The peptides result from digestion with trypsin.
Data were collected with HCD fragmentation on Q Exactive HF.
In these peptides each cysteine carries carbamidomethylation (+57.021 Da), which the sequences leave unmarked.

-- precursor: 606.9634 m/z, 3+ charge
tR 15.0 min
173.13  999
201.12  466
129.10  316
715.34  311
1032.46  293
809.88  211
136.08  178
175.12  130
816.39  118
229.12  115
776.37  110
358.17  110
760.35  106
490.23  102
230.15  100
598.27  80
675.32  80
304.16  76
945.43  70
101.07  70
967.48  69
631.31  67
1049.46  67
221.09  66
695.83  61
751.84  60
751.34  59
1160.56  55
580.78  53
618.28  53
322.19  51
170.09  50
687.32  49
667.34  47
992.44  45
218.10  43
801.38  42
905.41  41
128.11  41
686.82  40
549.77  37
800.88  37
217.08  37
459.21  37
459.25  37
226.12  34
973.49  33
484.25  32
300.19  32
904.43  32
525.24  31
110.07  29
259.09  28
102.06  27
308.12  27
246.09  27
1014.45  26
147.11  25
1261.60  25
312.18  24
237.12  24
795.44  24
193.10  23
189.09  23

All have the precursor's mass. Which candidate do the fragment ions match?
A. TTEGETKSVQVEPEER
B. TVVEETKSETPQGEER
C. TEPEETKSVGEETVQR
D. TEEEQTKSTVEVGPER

Select B (TVVEETKSETPQGEER).

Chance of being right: 0.99
Peaks accounted for:
y1 175.12
y2 304.16
y4 490.23
y5 618.28
y6 715.34
y6++ 358.17
y7 816.39
y8 945.43
y9 1032.46
y10 1160.56
y10++ 580.78
y11 1261.60
y11++ 631.31
y12++ 695.83
y13++ 760.35
y14++ 809.88
b2 201.12
b3 300.19
y9-H2O 1014.45
y12-H2O++ 686.82
y13-H2O++ 751.34
y14-H2O++ 800.88
y14-NH3++ 801.38
a2 173.13
int SE-CO 189.09
int SE 217.08
int PQ 226.12
int VE 229.12
int TK 230.15
int EE 259.09
int VEET 459.21
Imm-Q 101.07
Imm-E 102.06
y12-H2O++ isotope 687.32
y13-H2O++ isotope 751.84
Probably co-isolated: YGSETSEFHR/2 at m/z 606.77, with b2 221.09, b3 308.12, y2 312.18, y3 459.25, y5 675.32, y6 776.37, y7 905.41, y8 992.44, y9 1049.46